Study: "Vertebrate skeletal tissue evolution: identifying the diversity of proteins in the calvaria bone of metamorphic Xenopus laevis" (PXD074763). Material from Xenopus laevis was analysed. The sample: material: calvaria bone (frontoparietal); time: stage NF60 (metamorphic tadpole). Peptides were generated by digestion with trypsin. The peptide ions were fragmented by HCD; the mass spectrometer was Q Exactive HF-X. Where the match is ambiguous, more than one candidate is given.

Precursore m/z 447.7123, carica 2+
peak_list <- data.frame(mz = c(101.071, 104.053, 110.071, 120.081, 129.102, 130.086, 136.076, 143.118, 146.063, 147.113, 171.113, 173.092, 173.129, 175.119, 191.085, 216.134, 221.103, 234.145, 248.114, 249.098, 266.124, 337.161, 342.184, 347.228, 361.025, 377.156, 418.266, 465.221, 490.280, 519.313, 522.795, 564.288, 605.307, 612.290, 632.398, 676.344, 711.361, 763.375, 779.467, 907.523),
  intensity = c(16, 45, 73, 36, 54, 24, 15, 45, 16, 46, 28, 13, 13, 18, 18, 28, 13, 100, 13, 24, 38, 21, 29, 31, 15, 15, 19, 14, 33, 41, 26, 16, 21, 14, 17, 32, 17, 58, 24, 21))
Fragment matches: 104.053: immonium M; 175.119: y1; 191.085: a2; 490.280: y4; 605.307: y5; 676.344: y6; 763.375: y7
Best hit: MSADAMLR (high, 99%)
Chemical formula: C35H63N11O12S2 | Theoretical neutral mass: 893.4099 Da | Mass error: +0.2 ppm | Intensity explained: 20% | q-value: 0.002 | Neutral mass: 893.410 Da | Order taken from the database: A5-L7